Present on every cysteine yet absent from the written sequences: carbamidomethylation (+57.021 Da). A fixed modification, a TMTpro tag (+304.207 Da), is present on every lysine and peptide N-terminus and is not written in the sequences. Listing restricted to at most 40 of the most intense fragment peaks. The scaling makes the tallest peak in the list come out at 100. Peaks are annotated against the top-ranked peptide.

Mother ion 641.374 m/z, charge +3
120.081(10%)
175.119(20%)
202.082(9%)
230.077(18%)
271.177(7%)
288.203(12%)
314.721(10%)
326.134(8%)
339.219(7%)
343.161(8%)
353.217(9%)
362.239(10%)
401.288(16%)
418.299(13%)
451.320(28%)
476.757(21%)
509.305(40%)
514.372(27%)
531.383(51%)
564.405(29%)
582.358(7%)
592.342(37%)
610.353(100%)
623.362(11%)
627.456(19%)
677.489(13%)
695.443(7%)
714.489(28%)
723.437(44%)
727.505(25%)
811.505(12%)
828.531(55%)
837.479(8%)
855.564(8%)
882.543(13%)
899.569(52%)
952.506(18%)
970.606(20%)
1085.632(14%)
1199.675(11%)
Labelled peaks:
- immonium F, 120.081
- y1, 175.119
- internal NS, 202.082
- internal ND, 230.077
- y2-NH3, 271.177
- y2, 288.203
- internal LND, 343.161
- b1, 362.239
- y3, 401.288
- b2, 509.305
- y4, 514.372
- a3, 582.358
- b3-H2O, 592.342
- b3, 610.353
- y5, 627.456
- a4, 695.443
- y6, 714.489
- b4, 723.437
- y7-NH3, 811.505
- y7, 828.531
- b5, 837.479
- y8-NH3, 882.543
- y8, 899.569
- b6, 952.506
- y9, 970.606
- y10, 1085.632
- y11, 1199.675
Peptide call: GFTLNDAANSLLIIR (confidence 0.99)
Molecular formula: C80[13C]7H145N21[15N]2O25
Theoretical neutral mass: 1921.0958 Da
Explained intensity: 73%
Taxon: Mus musculus
Neutral mass: 1921.100 Da

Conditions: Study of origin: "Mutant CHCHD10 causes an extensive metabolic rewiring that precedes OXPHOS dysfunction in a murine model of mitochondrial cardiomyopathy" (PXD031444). The sample originates from Mus musculus. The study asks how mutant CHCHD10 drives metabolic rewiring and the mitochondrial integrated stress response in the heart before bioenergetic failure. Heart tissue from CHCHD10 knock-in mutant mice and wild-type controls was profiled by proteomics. Sample details: material: heart. The protein sample was treated with trypsin for digestion. Acquisition: HCD on Orbitrap Fusion Lumos.